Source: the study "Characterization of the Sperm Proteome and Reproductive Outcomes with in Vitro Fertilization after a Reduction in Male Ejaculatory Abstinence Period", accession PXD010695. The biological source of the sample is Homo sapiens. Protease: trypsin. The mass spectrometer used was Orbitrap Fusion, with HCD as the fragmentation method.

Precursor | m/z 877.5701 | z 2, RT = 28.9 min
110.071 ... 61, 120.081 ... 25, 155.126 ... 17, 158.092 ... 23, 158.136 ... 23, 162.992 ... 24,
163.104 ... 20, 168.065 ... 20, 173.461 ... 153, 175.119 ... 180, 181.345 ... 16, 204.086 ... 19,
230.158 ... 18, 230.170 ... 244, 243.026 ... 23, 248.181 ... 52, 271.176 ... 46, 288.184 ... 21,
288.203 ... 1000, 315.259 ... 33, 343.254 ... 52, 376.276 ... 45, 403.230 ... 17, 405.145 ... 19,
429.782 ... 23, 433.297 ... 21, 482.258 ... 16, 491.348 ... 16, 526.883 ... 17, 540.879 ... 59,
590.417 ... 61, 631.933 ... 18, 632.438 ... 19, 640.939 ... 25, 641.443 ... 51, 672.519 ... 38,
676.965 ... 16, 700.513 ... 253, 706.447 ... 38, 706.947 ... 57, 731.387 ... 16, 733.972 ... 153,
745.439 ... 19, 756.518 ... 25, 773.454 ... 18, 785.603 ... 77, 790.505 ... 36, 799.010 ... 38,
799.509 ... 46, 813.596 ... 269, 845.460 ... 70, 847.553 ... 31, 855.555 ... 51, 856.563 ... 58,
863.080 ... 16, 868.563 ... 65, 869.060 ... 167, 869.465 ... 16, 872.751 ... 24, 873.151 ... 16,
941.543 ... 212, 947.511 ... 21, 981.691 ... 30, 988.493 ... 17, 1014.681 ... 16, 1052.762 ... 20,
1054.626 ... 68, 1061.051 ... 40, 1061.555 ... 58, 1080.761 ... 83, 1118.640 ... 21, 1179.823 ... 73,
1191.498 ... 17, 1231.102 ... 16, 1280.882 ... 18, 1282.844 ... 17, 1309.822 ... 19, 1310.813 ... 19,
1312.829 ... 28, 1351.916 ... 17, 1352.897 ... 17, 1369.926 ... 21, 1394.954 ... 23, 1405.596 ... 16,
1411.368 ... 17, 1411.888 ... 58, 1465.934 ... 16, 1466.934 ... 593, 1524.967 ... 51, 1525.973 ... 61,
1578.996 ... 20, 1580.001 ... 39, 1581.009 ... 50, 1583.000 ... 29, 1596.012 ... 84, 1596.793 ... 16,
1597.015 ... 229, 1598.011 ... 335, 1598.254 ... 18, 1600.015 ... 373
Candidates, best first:
* (tmt)-LK(tmt)LPAVVTADLR - 0.99
Calculated monoisotopic mass: 1753.1231 Da
Precursor error: +1.4 ppm
Intensity explained: 59%
Bonds covered: 10 of 11
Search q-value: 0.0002
Protein: Electron transfer flavoprotein subunit beta (ETFB, P38117)
Protein's organism: Homo sapiens
Neutral mass: 1753.126 Da
Labelled peaks: 158.092 = y1-NH3 | 175.119 = y1 | 230.170 = tag ion | 271.176 = y2-NH3 | 288.203 = y2 | 315.259 = a1 | 343.254 = b1 | 403.230 = y3 | 540.879 = b6 2+ | 590.417 = b7 2+ | 631.933 = b8-H2O 2+ | 632.438 = b8-H2O 2+ iso1 | 640.939 = b8 2+ | 672.519 = a2 | 700.513 = b2 | 706.447 = y11 2+ | 706.947 = y11 2+ iso1 | 733.972 = b10 2+ | 773.454 = y7 | 785.603 = a3 | 790.505 = b11 2+ | 813.596 = b3 | 868.563 = prec-H2O 2+ | 869.060 = prec-NH3 2+ | 941.543 = y9 | 981.691 = b5 | 1052.762 = a6 | 1054.626 = y10 | 1080.761 = b6 | 1179.823 = b7 | 1280.882 = b8 | 1351.916 = b9 | 1411.888 = y11 | 1466.934 = b10